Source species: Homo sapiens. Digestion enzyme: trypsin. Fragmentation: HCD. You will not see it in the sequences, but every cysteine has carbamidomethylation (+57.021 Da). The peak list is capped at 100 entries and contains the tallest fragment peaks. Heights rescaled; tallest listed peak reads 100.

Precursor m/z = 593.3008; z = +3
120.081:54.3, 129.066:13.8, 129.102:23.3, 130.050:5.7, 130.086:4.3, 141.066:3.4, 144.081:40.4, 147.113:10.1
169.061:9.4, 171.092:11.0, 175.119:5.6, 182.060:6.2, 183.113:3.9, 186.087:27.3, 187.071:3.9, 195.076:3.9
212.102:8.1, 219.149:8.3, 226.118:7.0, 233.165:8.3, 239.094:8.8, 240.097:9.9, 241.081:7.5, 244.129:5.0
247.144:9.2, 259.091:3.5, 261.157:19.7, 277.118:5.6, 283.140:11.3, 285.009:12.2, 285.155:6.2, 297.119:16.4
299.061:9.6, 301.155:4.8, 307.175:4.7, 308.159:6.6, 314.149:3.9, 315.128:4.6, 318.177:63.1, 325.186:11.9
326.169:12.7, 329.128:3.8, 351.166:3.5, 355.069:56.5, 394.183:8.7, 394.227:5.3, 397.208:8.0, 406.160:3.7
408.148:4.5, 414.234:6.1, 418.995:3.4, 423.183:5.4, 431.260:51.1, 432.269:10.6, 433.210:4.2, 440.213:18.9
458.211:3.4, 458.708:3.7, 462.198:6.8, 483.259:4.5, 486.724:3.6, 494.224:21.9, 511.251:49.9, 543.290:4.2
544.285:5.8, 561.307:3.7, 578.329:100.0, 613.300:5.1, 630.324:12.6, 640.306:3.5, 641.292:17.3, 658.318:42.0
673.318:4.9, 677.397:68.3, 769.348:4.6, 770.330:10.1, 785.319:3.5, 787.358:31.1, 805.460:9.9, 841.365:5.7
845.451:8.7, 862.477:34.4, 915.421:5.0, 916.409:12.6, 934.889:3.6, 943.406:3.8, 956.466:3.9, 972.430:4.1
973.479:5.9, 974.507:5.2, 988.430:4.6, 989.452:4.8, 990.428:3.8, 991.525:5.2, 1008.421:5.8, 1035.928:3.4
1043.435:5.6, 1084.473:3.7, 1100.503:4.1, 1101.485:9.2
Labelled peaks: 147.11 -> y1 | 261.16 -> y2 | 318.18 -> y3 | 431.26 -> y4 | 578.33 -> y5 | 677.40 -> y6 | 805.46 -> y7 | 862.48 -> y8 | 212.10 -> b2 | 325.19 -> b3 | 440.21 -> b4 | 511.25 -> b5 | 658.32 -> b6 | 787.36 -> b7 | 915.42 -> b8 | 1100.50 -> b10 | 129.10 -> y1-H2O | 130.09 -> y1-NH3 | 244.13 -> y2-NH3 | 414.23 -> y4-NH3 | 561.31 -> y5-NH3 | 845.45 -> y8-NH3 | 195.08 -> b2-NH3 | 307.18 -> b3-H2O | 308.16 -> b3-NH3 | 423.18 -> b4-NH3 | 494.22 -> b5-NH3 | 640.31 -> b6-H2O | 641.29 -> b6-NH3 | 769.35 -> b7-H2O | 770.33 -> b7-NH3 | 483.26 -> a5 | 630.32 -> a6 | 186.09 -> QG internal | 187.07 -> DA internal | 219.15 -> VF-CO internal | 247.14 -> VF internal | 277.12 -> FE internal | 285.16 -> GQV internal | 297.12 -> EQG-H2O internal | 315.13 -> EQG internal | 326.17 -> PLD internal | 397.21 -> PLDA internal | 462.20 -> FEQG internal | 673.32 -> PLDAFE internal | 120.08 -> imm(F)
Possible identities:
1. NPLDAFEQGQVFLGNK via the M+1 peak, probability 90%
Modifications: none; Formula: C80H121N21O25; Matched intensity: 67%; Bonds covered: 14 of 15; From protein: Arf-GAP with dual PH domain-containing protein 2 (ADAP2, Q9NPF8); Protein positions: 292-307; Precursor neutral mass: 1776.881 Da (M+1 peak); Residues whose order the peaks leave open: N1-P2